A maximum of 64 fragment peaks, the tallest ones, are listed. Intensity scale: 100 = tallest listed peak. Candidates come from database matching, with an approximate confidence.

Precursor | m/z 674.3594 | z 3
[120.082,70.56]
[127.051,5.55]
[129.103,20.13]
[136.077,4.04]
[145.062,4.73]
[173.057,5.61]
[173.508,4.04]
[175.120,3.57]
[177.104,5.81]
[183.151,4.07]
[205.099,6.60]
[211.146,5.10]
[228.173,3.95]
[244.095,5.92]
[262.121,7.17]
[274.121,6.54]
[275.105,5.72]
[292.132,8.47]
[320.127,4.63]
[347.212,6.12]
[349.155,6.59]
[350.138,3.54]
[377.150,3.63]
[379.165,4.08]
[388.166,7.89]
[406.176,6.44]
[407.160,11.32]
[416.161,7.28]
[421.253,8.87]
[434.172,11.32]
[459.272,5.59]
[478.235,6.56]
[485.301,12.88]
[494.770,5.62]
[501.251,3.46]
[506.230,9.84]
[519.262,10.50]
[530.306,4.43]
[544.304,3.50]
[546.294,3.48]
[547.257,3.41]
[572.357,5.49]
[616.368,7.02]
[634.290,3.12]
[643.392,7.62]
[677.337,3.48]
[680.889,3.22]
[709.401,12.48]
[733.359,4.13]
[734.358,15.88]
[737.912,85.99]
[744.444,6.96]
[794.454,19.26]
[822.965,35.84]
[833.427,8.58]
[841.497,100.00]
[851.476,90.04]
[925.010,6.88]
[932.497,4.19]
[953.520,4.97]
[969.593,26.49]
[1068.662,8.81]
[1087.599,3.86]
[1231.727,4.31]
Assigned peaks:
129.103	y1-H2O
136.077	imm Y
274.121	b2-H2O
275.105	b2-NH3
292.132	b2
494.770	b8²⁺
544.304	b9²⁺
1087.599	b9
Putative peptide: QYKDLLNLVVDESEIDK
Chance of being right: 0.40
Neutral mass: 2020.056 Da

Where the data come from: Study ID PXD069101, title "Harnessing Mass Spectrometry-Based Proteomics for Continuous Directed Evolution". The specimen is from Saccharomyces cerevisiae. Experimental condition: method: nano C18 LC, Orbitrap Fusion DDA, label-free. Enzyme: trypsin. Fragmentation method: HCD.